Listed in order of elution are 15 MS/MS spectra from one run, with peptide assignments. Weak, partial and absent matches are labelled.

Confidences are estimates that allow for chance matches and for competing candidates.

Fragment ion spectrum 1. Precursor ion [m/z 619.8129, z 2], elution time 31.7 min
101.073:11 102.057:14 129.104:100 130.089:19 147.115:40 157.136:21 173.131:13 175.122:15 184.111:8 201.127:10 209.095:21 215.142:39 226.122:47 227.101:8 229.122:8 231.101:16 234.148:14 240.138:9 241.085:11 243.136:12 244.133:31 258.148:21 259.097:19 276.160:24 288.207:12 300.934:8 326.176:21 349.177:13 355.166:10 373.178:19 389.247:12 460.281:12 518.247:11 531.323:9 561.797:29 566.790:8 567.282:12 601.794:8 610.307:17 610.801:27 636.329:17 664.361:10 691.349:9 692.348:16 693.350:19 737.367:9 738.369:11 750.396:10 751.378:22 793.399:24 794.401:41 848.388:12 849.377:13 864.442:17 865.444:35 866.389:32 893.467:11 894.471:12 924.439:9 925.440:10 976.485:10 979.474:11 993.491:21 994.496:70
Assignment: DKENSMAALEK via the M+3 peak
Confidence: good
Alternatives: none
Monoisotopic mass: 1234.5864 Da | Backbone bonds with an ion: 7 of 10 | Protein: Ribosome-binding factor A (rbfA, A0A1D2K5S2) | Taxon: Brochothrix thermosphacta | Residues whose order the peaks leave open: D1-K2, N4-M6
Assigned peaks: {"y1": 147.115, "y2": 276.160, "y3": 389.247, "y4": 460.281, "y5": 531.323, "b2": 244.133, "b3": 373.178, "y1-H2O": 129.104, "y1-NH3": 130.089, "y2-H2O": 258.148, "b2-H2O": 226.122, "b3-H2O": 355.166, "immonium E": 102.057}

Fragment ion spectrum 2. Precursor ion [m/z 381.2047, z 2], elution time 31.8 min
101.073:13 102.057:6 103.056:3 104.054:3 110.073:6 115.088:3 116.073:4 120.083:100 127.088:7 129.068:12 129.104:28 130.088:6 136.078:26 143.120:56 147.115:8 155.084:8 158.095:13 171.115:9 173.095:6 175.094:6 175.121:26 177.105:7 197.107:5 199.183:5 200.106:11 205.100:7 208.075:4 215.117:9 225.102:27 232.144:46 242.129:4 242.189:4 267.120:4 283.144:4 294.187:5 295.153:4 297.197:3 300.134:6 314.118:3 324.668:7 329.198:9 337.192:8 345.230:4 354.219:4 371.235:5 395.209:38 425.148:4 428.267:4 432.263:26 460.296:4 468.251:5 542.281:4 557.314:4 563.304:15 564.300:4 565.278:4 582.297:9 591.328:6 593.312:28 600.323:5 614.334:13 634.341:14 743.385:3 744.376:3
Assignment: FGEVPGR
Confidence: firm
Alternatives: none
Monoisotopic mass: 760.3868 Da | Precursor error: +10.6 ppm | Backbone bonds with an ion: 6 of 6 | Cleavage: one end was not made by the enzyme | Residues whose order the peaks leave open: none
Assigned peaks: {"y1": 175.121, "y2": 232.144, "y3": 329.198, "y4": 428.267, "y5": 557.314, "y6": 614.334, "b2": 205.100, "y1-NH3": 158.095, "y2-NH3": 215.117, "a2": 177.105, "immonium E": 102.057, "immonium F": 120.083}

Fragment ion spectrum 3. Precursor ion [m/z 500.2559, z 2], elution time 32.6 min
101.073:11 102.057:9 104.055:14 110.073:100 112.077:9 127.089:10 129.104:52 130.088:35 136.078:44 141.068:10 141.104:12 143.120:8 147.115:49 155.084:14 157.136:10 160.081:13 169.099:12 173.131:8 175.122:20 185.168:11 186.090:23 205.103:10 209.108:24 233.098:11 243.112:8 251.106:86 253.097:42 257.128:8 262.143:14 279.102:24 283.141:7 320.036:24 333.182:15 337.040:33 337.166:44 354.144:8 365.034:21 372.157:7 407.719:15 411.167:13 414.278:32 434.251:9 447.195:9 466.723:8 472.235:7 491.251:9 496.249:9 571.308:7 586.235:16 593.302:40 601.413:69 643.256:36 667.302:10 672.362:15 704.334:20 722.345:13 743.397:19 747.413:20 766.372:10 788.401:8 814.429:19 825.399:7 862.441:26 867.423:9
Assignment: HDFAN(deam)GPIK
Confidence: firm
Alternatives: none
Monoisotopic mass: 998.4821 Da | Precursor error: +15.1 ppm | Backbone bonds with an ion: 5 of 8 | Protein: Phenylalanine--tRNA ligase alpha subunit (pheS, A0A1D2K9T7) | Taxon: Brochothrix thermosphacta | Residues whose order the peaks leave open: F3-N5, P7-I8
Assigned peaks: {"y1": 147.115, "y4": 414.278, "y7": 747.413, "y8": 862.441, "b2": 253.097, "b5": 586.235, "b6": 643.256, "y1-H2O": 129.104, "y1-NH3": 130.088, "p-H2O++": 491.251, "immonium H": 110.073}

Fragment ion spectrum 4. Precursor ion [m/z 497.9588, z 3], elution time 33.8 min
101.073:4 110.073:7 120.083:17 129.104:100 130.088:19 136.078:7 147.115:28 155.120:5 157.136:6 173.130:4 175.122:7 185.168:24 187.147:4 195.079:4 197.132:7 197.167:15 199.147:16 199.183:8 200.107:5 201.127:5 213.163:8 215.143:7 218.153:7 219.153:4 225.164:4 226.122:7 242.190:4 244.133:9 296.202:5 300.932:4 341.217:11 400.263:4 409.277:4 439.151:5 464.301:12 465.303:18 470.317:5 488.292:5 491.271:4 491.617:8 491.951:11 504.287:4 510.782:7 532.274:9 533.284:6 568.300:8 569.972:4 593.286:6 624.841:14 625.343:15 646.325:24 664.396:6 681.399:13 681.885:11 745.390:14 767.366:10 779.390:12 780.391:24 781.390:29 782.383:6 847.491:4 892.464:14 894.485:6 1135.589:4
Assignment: KIIDKFVNGEQAK via the M+2 peak
Confidence: firm
Alternatives: none
Monoisotopic mass: 1488.8300 Da | Backbone bonds with an ion: 9 of 12 | Protein: Endolytic murein transglycosylase (mltG, A0A1D2LB22) | Taxon: Brochothrix thermosphacta | Residues whose order the peaks leave open: K1-I2, G9-Q11
Assigned peaks: {"y1": 147.115, "y2": 218.153, "y5": 532.274, "y6": 646.325, "y7": 745.390, "y8": 892.464, "y9++": 510.782, "y10": 1135.589, "y10++": 568.300, "y11++": 624.841, "b2": 242.190, "y1-H2O": 129.104, "y1-NH3": 130.088, "y2-NH3": 201.127, "b2-NH3": 225.164, "p-NH3+++": 491.617, "int(IDKF)": 504.287, "immonium Q": 101.073, "immonium F": 120.083, "p-NH3+++ M+1": 491.951, "y11++ M+1": 625.343}

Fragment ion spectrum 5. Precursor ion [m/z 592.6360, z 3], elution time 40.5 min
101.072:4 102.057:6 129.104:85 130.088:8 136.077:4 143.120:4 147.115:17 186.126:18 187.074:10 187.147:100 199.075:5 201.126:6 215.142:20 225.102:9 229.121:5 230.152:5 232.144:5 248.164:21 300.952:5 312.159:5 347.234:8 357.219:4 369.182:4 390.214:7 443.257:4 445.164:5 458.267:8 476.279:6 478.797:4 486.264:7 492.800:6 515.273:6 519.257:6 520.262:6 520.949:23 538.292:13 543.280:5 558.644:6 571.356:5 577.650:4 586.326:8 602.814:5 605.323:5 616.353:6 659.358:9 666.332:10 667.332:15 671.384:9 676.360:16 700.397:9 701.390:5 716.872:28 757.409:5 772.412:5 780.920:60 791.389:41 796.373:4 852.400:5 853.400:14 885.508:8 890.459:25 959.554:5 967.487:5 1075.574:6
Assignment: AEYM(ox)LLELEYQQTK via the M+1 peak
Confidence: fair
Alternatives: none
Assigned peaks: {"y5": 667.332, "y6": 796.373, "y13++": 852.400, "y4-H2O": 486.264, "immonium Y": 136.077}

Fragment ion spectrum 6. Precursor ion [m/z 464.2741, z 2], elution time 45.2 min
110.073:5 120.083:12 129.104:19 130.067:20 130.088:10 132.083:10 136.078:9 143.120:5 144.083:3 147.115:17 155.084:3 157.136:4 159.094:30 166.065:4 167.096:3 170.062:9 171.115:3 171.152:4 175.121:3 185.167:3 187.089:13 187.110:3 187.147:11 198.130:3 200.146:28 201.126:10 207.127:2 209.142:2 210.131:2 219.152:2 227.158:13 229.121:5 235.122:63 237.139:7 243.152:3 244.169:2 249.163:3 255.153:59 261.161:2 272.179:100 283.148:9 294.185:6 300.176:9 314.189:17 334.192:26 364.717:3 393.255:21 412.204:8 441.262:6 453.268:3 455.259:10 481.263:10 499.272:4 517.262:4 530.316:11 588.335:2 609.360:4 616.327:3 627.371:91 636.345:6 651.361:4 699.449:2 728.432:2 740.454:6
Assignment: WLPHVFK via the M+1 peak
Confidence: firm
Alternatives: none
Monoisotopic mass: 925.5174 Da | Backbone bonds with an ion: 6 of 6 | Protein: LysR family transcriptional regulator (ccpC, A0A1D2JZU7) | Taxon: Brochothrix thermosphacta | Residues whose order the peaks leave open: none
Assigned peaks: {"y1": 147.115, "y2": 294.185, "y3": 393.255, "y4": 530.316, "y5": 627.371, "y5++": 314.189, "y6": 740.454, "b2": 300.176, "y1-H2O": 129.104, "y1-NH3": 130.088, "a2": 272.179, "p-NH3++": 455.259, "int(PH-CO)": 207.127, "int(HV-CO)": 209.142, "int(PH)": 235.122, "int(HV)": 237.139, "int(PHV)": 334.192, "int(PHVF)": 481.263, "immonium H": 110.073, "immonium F": 120.083, "immonium W": 159.094}

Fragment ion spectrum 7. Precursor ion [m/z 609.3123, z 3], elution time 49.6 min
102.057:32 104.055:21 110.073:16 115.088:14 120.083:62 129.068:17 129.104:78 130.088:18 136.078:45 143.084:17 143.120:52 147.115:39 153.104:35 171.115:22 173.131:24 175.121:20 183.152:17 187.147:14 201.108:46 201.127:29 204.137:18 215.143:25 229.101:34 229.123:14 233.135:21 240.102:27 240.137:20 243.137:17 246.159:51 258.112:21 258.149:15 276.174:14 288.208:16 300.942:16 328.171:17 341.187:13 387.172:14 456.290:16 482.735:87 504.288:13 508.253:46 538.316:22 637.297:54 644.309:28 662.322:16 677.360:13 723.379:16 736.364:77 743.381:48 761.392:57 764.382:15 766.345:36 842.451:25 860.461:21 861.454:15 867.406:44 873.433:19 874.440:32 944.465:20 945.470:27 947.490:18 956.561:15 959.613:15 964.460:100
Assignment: EQFKEVVPMVETMEK via the M+2 peak
Confidence: firm
Alternatives: none
Monoisotopic mass: 1822.8845 Da | Backbone bonds with an ion: 9 of 14 | Protein: Ribonuclease R (rnr, A0A1D2JW07) | Taxon: Brochothrix thermosphacta | Residues whose order the peaks leave open: E1-Q2, F3-E5, T12-E14
Assigned peaks: {"y1": 147.115, "y4": 508.253, "y5": 637.297, "y6": 736.364, "y7": 867.406, "y8": 964.460, "y8++": 482.735, "b2": 258.112, "b5": 662.322, "b6": 761.392, "b7": 860.461, "y1-H2O": 129.104, "y1-NH3": 130.088, "y2-H2O": 258.149, "b2-H2O": 240.102, "b3-H2O": 387.172, "b5-H2O": 644.309, "b6-H2O": 743.381, "b7-H2O": 842.451, "a1": 102.057, "int(EV-CO)": 201.127, "int(EV)": 229.123, "int(FK)": 276.174, "int(VPM)": 328.171, "int(KEVV)": 456.290, "int(FKEV)": 504.288, "immonium M": 104.055, "immonium F": 120.083}

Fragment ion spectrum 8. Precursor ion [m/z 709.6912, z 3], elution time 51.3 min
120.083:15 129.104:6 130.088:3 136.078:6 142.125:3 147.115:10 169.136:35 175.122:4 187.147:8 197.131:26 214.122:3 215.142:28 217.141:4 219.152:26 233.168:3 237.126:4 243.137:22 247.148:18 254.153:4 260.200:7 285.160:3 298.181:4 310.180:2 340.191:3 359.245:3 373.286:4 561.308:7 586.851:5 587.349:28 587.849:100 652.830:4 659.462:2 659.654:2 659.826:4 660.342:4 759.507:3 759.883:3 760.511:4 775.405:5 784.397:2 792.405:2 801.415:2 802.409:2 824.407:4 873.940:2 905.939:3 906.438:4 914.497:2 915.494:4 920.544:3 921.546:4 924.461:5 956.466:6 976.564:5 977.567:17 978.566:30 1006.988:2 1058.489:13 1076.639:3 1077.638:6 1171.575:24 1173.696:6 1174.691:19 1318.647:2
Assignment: LTTYEFDRPAIFNTM(ox)YK via the M+1 peak
Confidence: good
Alternatives: none
Monoisotopic mass: 2125.0190 Da | Backbone bonds with an ion: 7 of 16 | Protein: Bifunctional oligoribonuclease/PAP phosphatase NrnA (CNY62_08760, A0A1D2K8M1) | Taxon: Brochothrix thermosphacta | Residues whose order the peaks leave open: F6-M15
Assigned peaks: {"y1": 147.115, "y2": 310.180, "y12++": 759.883, "y13++": 824.407, "y14++": 905.939, "y15++": 956.466, "y16++": 1006.988, "b2": 215.142, "y1-H2O": 129.104, "y1-NH3": 130.088, "y13-CH4SO++": 792.405, "y14-CH4SO++": 873.940, "y15-CH4SO++": 924.461, "b2-H2O": 197.131, "b3-H2O": 298.181, "a2": 187.147, "immonium F": 120.083, "immonium Y": 136.078, "y14++ M+1": 906.438}

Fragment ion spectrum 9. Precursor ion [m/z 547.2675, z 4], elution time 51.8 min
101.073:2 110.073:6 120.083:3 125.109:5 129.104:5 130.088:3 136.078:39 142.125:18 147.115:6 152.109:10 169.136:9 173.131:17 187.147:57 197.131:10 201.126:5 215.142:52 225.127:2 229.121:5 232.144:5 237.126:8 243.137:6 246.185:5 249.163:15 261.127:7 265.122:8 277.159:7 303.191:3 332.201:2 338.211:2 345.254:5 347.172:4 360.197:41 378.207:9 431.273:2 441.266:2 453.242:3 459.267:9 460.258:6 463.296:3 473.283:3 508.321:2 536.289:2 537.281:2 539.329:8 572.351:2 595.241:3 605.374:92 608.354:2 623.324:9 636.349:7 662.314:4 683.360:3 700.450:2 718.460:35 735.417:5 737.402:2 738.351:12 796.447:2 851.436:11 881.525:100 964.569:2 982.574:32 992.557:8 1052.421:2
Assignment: TVNQDDREMYHLFFGNAK via the M+1 peak
Confidence: good
Alternatives: none
Monoisotopic mass: 2184.0058 Da | Backbone bonds with an ion: 6 of 17 | Residues whose order the peaks leave open: T1-V2, N3-H11, F14-G15, N16-A17
Assigned peaks: {"y1": 147.115, "y3": 332.201, "y5": 536.289, "y6": 683.360, "y7": 796.447, "y16+++": 662.314, "b2": 201.126, "y1-H2O": 129.104, "y1-NH3": 130.088, "a2": 173.131, "immonium Q": 101.073, "immonium H": 110.073, "immonium F": 120.083, "immonium Y": 136.078}

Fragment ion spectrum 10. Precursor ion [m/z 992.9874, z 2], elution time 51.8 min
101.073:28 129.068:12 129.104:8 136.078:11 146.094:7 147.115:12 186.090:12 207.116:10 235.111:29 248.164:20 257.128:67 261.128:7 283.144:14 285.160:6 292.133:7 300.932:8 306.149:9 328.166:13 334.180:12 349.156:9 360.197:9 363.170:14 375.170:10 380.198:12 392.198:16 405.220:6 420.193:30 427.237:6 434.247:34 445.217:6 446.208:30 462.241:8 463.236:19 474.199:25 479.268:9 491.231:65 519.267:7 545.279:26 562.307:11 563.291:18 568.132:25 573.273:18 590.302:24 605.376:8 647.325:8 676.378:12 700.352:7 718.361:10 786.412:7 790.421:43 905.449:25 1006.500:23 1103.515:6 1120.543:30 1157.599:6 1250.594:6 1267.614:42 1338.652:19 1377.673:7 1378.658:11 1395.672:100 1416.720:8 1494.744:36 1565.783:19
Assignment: AGQYAVGAFNTN(deam)NLEWTK
Confidence: good
Alternatives: AGQYAVGAFNTNN(deam)LEWTK, speculative
Monoisotopic mass: 1983.9327 Da | Precursor error: +13.9 ppm | Backbone bonds with an ion: 16 of 17 | Residues whose order the peaks leave open: A1-G2
Assigned peaks, assuming the first: {"y1": 147.115, "y2": 248.164, "y3": 434.247, "y4": 563.291, "y5": 676.378, "y6": 790.421, "y7": 905.449, "y8": 1006.500, "y9": 1120.543, "y10": 1267.614, "y11": 1338.652, "y12": 1395.672, "y13": 1494.744, "y14": 1565.783, "b2": 129.068, "b3": 257.128, "b4": 420.193, "b5": 491.231, "b6": 590.302, "b7": 647.325, "b8": 718.361, "y1-H2O": 129.104, "y4-H2O": 545.279, "y9-NH3": 1103.515, "y10-NH3": 1250.594, "y12-H2O": 1377.673, "y12-NH3": 1378.658, "b6-NH3": 573.273, "b8-H2O": 700.352, "a2": 101.073, "a4": 392.198, "a5": 463.236, "a6": 562.307, "int(GQ)": 186.090, "int(YA-CO)": 207.116, "int(YA)": 235.111, "int(QY)": 292.133, "int(YAV)": 334.180, "int(GQY)": 349.156, "int(QYA)": 363.170, "int(QYAV)": 462.241, "immonium Y": 136.078}

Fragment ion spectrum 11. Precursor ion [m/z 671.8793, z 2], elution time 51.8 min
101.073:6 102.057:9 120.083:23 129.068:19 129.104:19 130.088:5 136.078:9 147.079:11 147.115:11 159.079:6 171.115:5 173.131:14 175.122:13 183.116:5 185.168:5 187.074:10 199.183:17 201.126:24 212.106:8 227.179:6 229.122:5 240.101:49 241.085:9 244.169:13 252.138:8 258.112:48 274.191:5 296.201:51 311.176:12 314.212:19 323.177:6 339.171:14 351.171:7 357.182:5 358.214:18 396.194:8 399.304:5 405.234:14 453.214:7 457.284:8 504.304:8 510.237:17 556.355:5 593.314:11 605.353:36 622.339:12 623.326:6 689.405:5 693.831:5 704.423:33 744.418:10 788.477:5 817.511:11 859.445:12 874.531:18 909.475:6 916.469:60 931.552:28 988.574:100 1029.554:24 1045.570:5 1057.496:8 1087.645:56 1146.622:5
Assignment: LSIIGN(deam)GMVVNPK
Confidence: firm
Alternatives: none
Monoisotopic mass: 1341.7326 Da | Precursor error: +8.5 ppm | Backbone bonds with an ion: 10 of 12 | Protein: Adenylosuccinate synthetase (purA, A0A1D2LGJ9) | Taxon: Brochothrix thermosphacta | Residues whose order the peaks leave open: L1-S2, G7-M8
Assigned peaks: {"y1": 147.115, "y2": 244.169, "y3": 358.214, "y4": 457.284, "y5": 556.355, "y7": 744.418, "y8": 859.445, "y9": 916.469, "y10": 1029.554, "b2": 201.126, "b3": 314.212, "y1-H2O": 129.104, "y1-NH3": 130.088, "b2-H2O": 183.116, "b3-H2O": 296.201, "a2": 173.131, "int(VNP)": 311.176}

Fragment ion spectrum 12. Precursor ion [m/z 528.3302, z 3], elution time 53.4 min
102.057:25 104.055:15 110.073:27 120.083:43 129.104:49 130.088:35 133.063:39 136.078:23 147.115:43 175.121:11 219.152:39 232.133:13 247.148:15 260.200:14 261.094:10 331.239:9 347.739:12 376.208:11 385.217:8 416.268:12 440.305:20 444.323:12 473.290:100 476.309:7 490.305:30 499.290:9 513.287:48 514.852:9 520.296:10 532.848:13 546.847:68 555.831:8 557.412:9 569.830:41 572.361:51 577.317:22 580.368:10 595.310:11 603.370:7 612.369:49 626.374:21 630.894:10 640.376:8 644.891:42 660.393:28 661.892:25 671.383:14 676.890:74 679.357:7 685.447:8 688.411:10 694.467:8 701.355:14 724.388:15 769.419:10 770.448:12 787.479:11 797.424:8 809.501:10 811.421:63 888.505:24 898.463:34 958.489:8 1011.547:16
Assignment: RVALYGIDHLIALK via the M+1 peak
Confidence: firm
Alternatives: none
Monoisotopic mass: 1580.9402 Da | Backbone bonds with an ion: 10 of 13 | Residues whose order the peaks leave open: R1-L4
Assigned peaks: {"y1": 147.115, "y2": 260.200, "y3": 331.239, "y4": 444.323, "y5": 557.412, "y6": 694.467, "y6++": 347.739, "y7": 809.501, "y9++": 490.305, "b4": 440.305, "b5": 603.370, "b6": 660.393, "b8": 888.505, "b9++": 513.287, "b10++": 569.830, "b11++": 626.374, "b12++": 661.892, "y1-H2O": 129.104, "y1-NH3": 130.088, "b2-NH3++": 120.083, "immonium H": 110.073, "immonium Y": 136.078}

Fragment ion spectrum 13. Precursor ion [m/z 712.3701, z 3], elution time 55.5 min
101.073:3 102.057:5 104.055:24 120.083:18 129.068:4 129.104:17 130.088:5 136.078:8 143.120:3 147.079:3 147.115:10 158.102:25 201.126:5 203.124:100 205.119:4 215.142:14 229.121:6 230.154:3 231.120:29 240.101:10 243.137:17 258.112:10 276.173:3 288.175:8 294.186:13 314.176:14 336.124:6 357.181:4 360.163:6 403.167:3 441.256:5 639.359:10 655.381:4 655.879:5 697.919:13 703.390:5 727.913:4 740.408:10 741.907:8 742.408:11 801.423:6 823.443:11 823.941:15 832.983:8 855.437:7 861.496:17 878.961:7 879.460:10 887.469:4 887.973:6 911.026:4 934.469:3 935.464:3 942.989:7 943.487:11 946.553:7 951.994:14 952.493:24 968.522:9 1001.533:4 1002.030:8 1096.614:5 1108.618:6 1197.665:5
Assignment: MVEQYGDLTKLDTPTFFK via the M+2 peak
Confidence: firm
Alternatives: none
Monoisotopic mass: 2132.0500 Da | Backbone bonds with an ion: 15 of 17 | Residues whose order the peaks leave open: G6-D7, P14-T15
Assigned peaks: {"y1": 147.115, "y2": 294.186, "y3": 441.256, "y5": 639.359, "y6": 740.408, "y7": 855.437, "y8": 968.522, "y9": 1096.614, "y10": 1197.665, "y11++": 655.879, "y13++": 741.907, "y14++": 823.443, "y15++": 887.469, "y16++": 951.994, "y17++": 1001.533, "b2": 231.120, "b3": 360.163, "y1-H2O": 129.104, "y1-NH3": 130.088, "y2-H2O": 276.173, "y15-NH3++": 878.961, "y16-H2O++": 942.989, "y16-NH3++": 943.487, "a2": 203.124, "int(VE-CO)": 201.126, "int(LT)": 215.142, "int(VE)": 229.121, "int(TK)": 230.154, "int(EQ-H2O)": 240.101, "int(EQ)": 258.112, "int(YGD)": 336.124, "int(VEQ)": 357.181, "immonium Q": 101.073, "immonium E": 102.057, "immonium M": 104.055, "immonium F": 120.083, "immonium Y": 136.078, "y13++ M+1": 742.408, "y14++ M+1": 823.941, "y15-NH3++ M+1": 879.460, "y15++ M+1": 887.973, "y16++ M+1": 952.493, "y17++ M+1": 1002.030}

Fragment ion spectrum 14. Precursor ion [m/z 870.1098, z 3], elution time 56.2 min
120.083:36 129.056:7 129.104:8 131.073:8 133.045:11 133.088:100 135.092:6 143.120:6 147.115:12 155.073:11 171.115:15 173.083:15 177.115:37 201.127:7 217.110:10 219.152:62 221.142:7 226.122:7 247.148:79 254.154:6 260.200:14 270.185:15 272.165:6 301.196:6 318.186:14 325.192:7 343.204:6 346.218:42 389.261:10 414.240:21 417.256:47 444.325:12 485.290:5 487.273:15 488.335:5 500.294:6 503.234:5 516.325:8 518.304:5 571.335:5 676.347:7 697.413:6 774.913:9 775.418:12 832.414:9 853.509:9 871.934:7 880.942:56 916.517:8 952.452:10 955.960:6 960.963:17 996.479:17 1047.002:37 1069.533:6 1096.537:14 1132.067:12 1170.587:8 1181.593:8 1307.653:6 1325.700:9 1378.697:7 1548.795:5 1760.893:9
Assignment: FVVAVTAC(cam)PN(deam)GIAHTYMSEDALLK
Confidence: firm
Alternatives: none
Monoisotopic mass: 2607.2713 Da | Precursor error: +13.9 ppm | Backbone bonds with an ion: 16 of 23 | Residues whose order the peaks leave open: F1-V2, A7-C8, G11-I12, Y16-S18, E19-D20, A21-L22
Assigned peaks: {"y1": 147.115, "y2": 260.200, "y4": 444.325, "y9": 1069.533, "y10": 1170.587, "y11": 1307.653, "y12": 1378.697, "y14": 1548.795, "y15++": 832.414, "y16": 1760.893, "y16++": 880.942, "y18++": 996.479, "y19++": 1047.002, "y20++": 1096.537, "y21++": 1132.067, "y22++": 1181.593, "b2": 247.148, "b3": 346.218, "b4": 417.256, "b5": 516.325, "b18++": 960.963, "y1-H2O": 129.104, "y16-H2O++": 871.934, "b18-NH3++": 952.452, "a2": 219.152, "a4": 389.261, "int(VA-CO)": 143.120, "int(VA)": 171.115, "int(VT)": 201.127, "int(AVT-H2O)": 254.154, "int(VVA)": 270.185, "int(AVT)": 272.165, "int(AVTA)": 343.204, "immonium F": 120.083, "immonium C(cam)": 133.045}

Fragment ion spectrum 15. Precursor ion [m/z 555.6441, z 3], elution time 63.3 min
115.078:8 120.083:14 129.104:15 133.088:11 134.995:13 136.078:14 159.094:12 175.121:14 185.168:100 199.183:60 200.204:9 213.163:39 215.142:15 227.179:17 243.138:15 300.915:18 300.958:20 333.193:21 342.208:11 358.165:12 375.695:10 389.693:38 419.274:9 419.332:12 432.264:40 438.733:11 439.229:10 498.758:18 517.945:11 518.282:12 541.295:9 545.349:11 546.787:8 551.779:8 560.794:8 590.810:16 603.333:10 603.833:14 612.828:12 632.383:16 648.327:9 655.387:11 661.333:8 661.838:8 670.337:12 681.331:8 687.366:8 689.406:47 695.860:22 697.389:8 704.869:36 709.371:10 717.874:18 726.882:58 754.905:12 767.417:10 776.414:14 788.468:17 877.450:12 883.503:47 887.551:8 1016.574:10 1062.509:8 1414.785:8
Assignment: LVLDGIEVVGSLVGTR, carrying a calcium ion in place of two protons (+37.947 Da) at an undetermined site
Confidence: good
Alternatives: none
Assigned peaks: {"y1": 175.121, "y3": 333.193, "y4": 432.264, "y5": 545.349, "y6": 632.383, "y7": 689.406, "y8": 788.468, "y9": 887.551, "y12++": 612.828, "y13++": 670.337, "y14++": 726.882, "y15++": 776.414, "y15+++": 517.945, "b2": 213.163, "b8": 877.450, "y13-H2O++": 661.333, "y14-H2O++": 717.874, "y15-H2O++": 767.417, "a2": 185.168, "y15+++ M+1": 518.282, "y13-H2O++ M+1": 661.838}

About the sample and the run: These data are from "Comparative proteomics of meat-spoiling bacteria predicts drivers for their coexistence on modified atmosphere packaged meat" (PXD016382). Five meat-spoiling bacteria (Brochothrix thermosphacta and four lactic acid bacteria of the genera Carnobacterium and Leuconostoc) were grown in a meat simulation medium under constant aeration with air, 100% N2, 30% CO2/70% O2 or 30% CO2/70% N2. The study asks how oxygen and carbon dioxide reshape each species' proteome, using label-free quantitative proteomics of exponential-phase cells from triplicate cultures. Experimental condition: material: bacterial cells; medium: meat simulation medium; time: exponential growth phase. Proteolysis: trypsin. Instrument: Q Exactive HF-X, HCD.